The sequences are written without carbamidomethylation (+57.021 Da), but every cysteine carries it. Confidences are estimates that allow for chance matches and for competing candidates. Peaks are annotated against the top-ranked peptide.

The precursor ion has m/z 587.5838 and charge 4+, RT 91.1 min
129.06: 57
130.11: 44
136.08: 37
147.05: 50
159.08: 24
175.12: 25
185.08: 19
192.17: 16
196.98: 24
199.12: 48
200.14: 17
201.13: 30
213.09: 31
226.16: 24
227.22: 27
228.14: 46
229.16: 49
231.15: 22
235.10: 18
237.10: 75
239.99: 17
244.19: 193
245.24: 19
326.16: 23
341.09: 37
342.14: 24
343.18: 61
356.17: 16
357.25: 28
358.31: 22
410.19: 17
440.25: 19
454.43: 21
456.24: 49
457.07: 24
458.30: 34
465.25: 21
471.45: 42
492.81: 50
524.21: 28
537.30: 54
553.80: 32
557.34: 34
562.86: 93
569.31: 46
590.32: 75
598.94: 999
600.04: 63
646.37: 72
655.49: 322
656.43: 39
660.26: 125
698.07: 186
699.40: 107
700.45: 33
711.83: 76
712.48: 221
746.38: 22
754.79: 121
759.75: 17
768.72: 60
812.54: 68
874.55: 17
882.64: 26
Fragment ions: 147.05: y1; 244.19: y2; 357.25: y3; 699.40: y6; 812.54: y7; 660.26: b6; 598.94: b11^2+; 655.49: b12^2+; 711.83: b13^2+; 882.64: b16^2+; 226.16: y2-H2O; 456.24: b4-H2O; 136.08: imm. Y; 700.45: y6 isotope
Candidate sequences:
1) RGPYADAPRPDLILLDLNLPK [very high]
Matched intensity: 49%
Bonds covered: 10 of 20
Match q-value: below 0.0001
Protein's organism: Mycolicibacterium smegmatis
Neutral mass: 2346.306 Da
Order not fixed by the main ion series: R1-D6, A7-D11, L17-N18

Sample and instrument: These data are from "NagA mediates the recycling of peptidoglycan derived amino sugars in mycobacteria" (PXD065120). The sample material stems from Mycolicibacterium smegmatis. Sample conditions: material: whole cells; medium: Middlebrook 7H9; time: mid-exponential phase (OD600 0.8); genotype: nagA deletion mutant. The proteins had been digested by trypsin. Instrument | Orbitrap Fusion. Fragment m/z values are accurate only to about 0.5.